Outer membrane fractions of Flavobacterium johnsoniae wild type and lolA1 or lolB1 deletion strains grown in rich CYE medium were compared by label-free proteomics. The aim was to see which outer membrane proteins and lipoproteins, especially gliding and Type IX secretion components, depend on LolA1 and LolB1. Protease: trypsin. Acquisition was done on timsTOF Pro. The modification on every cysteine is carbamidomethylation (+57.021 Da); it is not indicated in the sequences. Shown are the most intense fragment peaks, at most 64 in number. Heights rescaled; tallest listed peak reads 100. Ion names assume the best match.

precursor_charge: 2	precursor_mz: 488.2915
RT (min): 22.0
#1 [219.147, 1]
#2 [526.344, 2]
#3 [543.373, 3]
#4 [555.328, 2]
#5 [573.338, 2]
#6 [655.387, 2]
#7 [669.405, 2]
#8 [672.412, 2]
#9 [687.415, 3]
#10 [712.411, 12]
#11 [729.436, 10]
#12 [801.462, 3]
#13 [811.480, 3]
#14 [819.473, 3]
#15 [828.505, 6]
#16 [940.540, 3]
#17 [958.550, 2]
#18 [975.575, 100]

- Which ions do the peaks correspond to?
  543.373 y4, 672.412 y5 +E, 729.436 y6 +G, 828.505 y7 +V, 801.462 b7, 526.344 y4-NH3, 655.387 y5-NH3, 712.411 y6-NH3, 811.480 y7-NH3, 219.147 a2, 975.575 precursor

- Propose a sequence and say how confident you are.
  FVGEVLRR (very high)

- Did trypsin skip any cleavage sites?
  n = 1; after R7.

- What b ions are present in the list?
  b7.